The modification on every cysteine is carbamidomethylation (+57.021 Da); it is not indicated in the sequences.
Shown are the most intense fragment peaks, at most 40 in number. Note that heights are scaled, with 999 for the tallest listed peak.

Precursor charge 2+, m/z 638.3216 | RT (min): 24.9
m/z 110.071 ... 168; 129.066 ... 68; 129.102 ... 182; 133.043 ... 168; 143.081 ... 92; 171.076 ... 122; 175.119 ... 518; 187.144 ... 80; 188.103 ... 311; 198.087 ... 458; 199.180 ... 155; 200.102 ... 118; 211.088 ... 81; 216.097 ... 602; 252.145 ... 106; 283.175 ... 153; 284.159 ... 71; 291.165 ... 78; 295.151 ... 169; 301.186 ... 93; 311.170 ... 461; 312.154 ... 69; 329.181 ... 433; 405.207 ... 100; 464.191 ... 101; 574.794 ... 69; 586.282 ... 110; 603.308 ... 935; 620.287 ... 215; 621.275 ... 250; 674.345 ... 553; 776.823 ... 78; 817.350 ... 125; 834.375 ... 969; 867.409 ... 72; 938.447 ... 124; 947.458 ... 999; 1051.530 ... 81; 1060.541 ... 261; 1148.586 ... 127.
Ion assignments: 129.102 is y1-H2O | 133.043 is immonium C(cam) | 188.103 is a2 | 198.087 is b2-H2O | 216.097 is b2 | 291.165 is y3 | 301.186 is a3 | 311.170 is b3-H2O | 312.154 is b3-NH3 | 329.181 is b3 | 405.207 is y4 | 586.282 is y6-NH3 | 603.308 is y6 | 674.345 is y7 | 817.350 is y8-NH3 | 834.375 is y8 | 947.458 is y9 | 1060.541 is y10
Leading candidate: NTIICAPTNSGK
P(correct): 0.99
Modified residues: only the fixed ones
Explained intensity: 70%
Order taken from the database: N1-T2, P7-T8, S10-K12
Probably co-isolated: KPLAGQTFQMR/2 at m/z 638.85, with 175.119 is y1 | 867.409 is y7 | 938.447 is y8 | 1051.530 is y9 | 1148.586 is y10

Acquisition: Sampled organism(s): Actinia fragacea. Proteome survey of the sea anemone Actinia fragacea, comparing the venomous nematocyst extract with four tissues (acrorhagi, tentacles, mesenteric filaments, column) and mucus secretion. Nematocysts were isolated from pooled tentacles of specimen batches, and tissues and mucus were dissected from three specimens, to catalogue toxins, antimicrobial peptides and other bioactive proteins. Digestion enzyme: trypsin. Source instrument: Q Exactive HF.